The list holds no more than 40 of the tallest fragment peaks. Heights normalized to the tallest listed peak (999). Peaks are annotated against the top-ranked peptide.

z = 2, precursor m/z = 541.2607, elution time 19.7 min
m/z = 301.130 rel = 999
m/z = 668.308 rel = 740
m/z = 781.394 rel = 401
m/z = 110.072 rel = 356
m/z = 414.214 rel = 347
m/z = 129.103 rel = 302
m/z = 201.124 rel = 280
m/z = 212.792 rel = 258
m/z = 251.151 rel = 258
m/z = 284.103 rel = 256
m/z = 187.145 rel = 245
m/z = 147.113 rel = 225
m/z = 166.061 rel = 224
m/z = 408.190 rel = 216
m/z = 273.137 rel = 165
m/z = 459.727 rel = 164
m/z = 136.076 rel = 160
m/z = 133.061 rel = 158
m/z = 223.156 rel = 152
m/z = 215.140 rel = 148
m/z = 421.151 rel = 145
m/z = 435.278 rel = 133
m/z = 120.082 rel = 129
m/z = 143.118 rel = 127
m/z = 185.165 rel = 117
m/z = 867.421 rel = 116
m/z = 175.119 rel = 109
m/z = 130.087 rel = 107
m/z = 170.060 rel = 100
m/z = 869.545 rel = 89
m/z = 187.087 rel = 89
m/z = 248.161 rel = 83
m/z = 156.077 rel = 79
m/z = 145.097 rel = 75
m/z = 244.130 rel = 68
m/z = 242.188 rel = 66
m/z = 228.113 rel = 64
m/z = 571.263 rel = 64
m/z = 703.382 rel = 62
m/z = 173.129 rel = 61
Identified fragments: 147.113 y1 +K, 248.161 y2 +T, 408.190 y3 +C[Carbamidomethyl], 668.308 y5 +PY, 781.394 y6 +L, 459.727 y7^2 +H, 301.130 b2 +YH, 414.214 b3 +L, 129.103 y1-H2O, 130.087 y1-NH3, 273.137 a2, 223.156 int HL-CO, 251.151 int HL, 421.151 int PYC[Carbamidomethyl], 110.072 immonium H, 136.076 immonium Y
Interpretation: YHLPYC[Carbamidomethyl]TK (confident)
Molecular formula: C50H72N12O13S
Precursor mass error: +0.5 ppm
Intensity explained: 61%
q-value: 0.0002
Source protein: Serine peptidase inhibitor, Kazal type 2, tandem duplicate 5 (spink2.5, A0A0R4IF19)
Taxon: Danio rerio

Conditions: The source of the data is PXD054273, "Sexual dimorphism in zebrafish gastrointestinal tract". The sample was taken from Danio rerio. The sample: material: gastrointestinal tract. The digest was prepared with trypsin. Fragmentation was carried out by HCD, with Q Exactive HF as the instrument.